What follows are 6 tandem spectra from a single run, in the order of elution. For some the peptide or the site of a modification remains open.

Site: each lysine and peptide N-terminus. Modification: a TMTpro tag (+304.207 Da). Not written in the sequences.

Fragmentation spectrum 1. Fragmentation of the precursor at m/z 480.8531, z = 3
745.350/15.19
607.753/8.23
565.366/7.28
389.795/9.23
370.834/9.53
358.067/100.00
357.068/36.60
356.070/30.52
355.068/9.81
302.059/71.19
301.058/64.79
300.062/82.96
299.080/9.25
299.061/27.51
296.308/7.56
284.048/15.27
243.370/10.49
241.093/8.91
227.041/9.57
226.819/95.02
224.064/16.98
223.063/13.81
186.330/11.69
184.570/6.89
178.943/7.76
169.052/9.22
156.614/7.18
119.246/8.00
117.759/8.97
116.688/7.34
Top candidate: unassigned
Measured neutral mass: 1439.537 Da

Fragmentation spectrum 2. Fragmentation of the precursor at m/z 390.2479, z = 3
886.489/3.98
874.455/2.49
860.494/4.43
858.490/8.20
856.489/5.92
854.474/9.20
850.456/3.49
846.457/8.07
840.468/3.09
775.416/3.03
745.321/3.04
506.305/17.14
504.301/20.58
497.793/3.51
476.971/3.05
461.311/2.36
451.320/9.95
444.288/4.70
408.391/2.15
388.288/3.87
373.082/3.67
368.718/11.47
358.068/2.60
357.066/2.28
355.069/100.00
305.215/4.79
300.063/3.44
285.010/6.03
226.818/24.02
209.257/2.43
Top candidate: unknown
Measured neutral mass: 1167.722 Da

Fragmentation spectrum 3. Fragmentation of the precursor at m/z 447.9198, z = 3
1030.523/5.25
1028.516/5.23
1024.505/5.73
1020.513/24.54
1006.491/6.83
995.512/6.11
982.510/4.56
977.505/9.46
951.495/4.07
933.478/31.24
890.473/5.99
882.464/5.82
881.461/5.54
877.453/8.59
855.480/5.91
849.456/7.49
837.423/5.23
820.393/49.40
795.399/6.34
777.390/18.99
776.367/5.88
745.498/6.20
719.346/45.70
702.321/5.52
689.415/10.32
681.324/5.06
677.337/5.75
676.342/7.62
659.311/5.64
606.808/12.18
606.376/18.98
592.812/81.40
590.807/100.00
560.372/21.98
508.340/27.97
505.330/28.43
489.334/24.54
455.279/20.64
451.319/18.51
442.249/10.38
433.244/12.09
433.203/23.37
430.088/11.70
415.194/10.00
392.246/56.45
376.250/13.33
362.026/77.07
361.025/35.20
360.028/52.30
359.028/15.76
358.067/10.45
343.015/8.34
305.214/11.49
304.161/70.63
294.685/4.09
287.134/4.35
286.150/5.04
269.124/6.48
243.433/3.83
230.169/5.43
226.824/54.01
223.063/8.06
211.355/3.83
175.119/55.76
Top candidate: SLTFREER
Probability correct: 90%
Bonds covered: 6 of 7
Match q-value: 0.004
Taxon: Bdellovibrio bacteriovorus
Measured neutral mass: 1340.738 Da
Annotation: 175.12 (y1+); 286.15 (y2-H2O+); 287.13 (y2-NH3+); 304.16 (y2+); 305.21 (cleaved tag); 392.25 (b1+); 415.19 (y3-H2O+); 433.20 (y3+); 455.28 (b5++); 505.33 (b2+); 606.38 (b3+); 719.35 (y5-NH3+); 820.39 (y6-NH3+); 837.42 (y6+); 933.48 (y7-NH3+)

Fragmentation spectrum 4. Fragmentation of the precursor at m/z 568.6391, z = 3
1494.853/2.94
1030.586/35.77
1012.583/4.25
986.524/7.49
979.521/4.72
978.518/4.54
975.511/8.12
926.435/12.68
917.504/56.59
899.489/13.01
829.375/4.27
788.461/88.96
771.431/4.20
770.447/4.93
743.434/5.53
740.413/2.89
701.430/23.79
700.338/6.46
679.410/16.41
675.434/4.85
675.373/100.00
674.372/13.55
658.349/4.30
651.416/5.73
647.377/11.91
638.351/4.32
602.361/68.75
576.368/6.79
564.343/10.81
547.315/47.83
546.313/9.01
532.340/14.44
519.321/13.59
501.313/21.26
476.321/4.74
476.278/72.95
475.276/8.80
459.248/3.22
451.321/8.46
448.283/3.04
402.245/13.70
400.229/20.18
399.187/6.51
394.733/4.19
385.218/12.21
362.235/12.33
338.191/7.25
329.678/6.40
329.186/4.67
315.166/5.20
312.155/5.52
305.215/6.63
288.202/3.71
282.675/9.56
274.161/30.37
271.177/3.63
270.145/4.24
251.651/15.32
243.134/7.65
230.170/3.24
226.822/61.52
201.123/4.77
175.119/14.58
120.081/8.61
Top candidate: GLGFVPENADPQR
Probability correct: 90%
Bonds covered: 8 of 12
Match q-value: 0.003
Taxon: Bdellovibrio bacteriovorus
Measured neutral mass: 1702.895 Da
Annotation: 120.08 (imm(F)); 175.12 (y1+); 305.22 (cleaved tag); 362.24 (b1+); 400.23 (y3+); 532.34 (b3+); 651.42 (a4+); 679.41 (b4+); 700.34 (y6+); 829.38 (y7+); 926.44 (y8+)
Further peaks fit a co-eluting peptide: GNAQLESVTVNLR, charge 3, m/z 568.99; its peaks: 288.20 (y2+); 402.25 (y3+); 476.28 (b2+); 501.31 (y4+); 547.32 (b3+); 602.36 (y5+); 675.37 (b4+); 701.43 (y6+); 788.46 (b5+); 917.50 (b6+); 1030.59 (y9+)

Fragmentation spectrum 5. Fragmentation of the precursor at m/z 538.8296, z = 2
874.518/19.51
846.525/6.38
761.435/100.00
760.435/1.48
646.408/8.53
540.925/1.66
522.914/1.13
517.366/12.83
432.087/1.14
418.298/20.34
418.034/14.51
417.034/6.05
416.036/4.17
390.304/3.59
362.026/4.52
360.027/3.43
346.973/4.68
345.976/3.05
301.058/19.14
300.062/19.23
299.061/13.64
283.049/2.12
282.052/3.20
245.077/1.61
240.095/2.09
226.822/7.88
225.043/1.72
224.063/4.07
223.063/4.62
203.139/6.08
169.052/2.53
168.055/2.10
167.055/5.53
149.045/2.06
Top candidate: LVEDLIA
Probability correct: 40%
Could also be: IVEDLLA (prob. 10%)
Measured neutral mass: 1075.645 Da
Annotation under the best match: 203.14 (y2+); 245.08 (int(ED)); 390.30 (a1+); 418.30 (b1+); 517.37 (b2+); 646.41 (b3+); 761.44 (b4+); 846.53 (a5+); 874.52 (b5+)

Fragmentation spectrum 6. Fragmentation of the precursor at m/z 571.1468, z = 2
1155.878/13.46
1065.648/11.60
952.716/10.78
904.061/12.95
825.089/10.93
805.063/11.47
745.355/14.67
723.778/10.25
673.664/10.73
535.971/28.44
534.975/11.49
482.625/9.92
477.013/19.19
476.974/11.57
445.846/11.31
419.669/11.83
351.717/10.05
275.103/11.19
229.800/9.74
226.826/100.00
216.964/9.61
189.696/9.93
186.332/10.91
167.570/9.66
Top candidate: none found
Measured neutral mass: 1140.279 Da

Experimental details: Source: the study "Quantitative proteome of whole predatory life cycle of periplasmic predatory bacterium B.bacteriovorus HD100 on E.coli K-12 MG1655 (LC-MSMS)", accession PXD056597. The sample material stems from Bdellovibrio bacteriovorus HD100. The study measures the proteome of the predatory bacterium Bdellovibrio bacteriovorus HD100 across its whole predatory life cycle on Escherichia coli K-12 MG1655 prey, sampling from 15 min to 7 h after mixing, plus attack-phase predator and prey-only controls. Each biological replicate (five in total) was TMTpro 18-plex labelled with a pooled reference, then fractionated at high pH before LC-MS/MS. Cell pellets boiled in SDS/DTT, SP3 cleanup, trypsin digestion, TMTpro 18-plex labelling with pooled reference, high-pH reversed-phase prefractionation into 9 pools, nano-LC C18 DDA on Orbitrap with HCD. Experimental condition: strain: HD100 and K-12 MG1655; material: cell pellet; genotype: wild type; medium: Ca/HEPES buffer. Enzymatic digestion was performed using trypsin. Instrument | Orbitrap Fusion Lumos.